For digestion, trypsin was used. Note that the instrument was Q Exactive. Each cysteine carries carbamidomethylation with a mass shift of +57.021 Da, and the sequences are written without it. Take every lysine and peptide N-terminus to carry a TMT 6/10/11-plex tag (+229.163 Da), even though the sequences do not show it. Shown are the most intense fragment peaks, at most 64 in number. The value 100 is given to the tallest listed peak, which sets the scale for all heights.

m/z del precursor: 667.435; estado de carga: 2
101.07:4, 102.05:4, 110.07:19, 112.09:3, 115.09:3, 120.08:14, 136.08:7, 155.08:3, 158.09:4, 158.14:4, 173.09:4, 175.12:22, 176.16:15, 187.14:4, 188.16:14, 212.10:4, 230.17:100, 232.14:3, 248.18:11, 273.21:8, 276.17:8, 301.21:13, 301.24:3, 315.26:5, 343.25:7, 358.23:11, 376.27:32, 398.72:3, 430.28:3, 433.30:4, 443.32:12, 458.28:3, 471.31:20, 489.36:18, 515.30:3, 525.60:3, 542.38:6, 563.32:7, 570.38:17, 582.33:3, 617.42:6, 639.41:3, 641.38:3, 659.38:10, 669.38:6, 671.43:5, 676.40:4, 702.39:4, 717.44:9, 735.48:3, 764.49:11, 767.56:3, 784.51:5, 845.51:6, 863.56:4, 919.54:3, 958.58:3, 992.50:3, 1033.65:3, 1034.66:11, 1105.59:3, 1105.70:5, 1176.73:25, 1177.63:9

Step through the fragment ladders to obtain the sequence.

The precursor appears at m/z 667.435 with charge 2+; its neutral mass is 1332.855 Da.

Starting from water plus a proton (19.018), the y series reads from the C-terminus:
y1 376.27: +357.25 = K(+229.16)
y2 489.36: +113.09 = L/I
y3 617.42: +128.06 = Q
y4 764.49: +147.07 = F
y5 863.56: +99.07 = V
y7 1033.65: +170.09 = a gap, perhaps A + V, or G + L/I
MH+ exceeds the last y ion by 300.21, corresponding to A with the terminal +229.16

Stepping through the b ions from the N-terminus, beginning from a proton (1.007):
b1 301.21: +300.20 = A with the terminal +229.16
b2 358.23: +57.02 = G
b3 471.31: +113.08 = L/I
b4 570.38: +99.07 = V
b5 717.44: +147.06 = F
b6 845.51: +128.07 = Q
b7 958.58: +113.07 = L/I
Subtracting water and the last b ion from MH+: 357.27 = K(+229.16)

The matched peptide reads AGLVFQLK and has a calculated mass of 1332.854 Da. The steps do not tell L from I, so the letters chosen there are not shown by the ladders.

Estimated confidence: 0.99
Fragment matches:
376.27: y1
489.36: y2
617.42: y3
764.49: y4
863.56: y5
1033.65: y7
301.21: b1
358.23: b2
471.31: b3
570.38: b4
717.44: b5
845.51: b6
958.58: b7
273.21: a1
443.32: a3
542.38: a4
101.07: immonium Q
120.08: immonium F
230.17: cleaved tag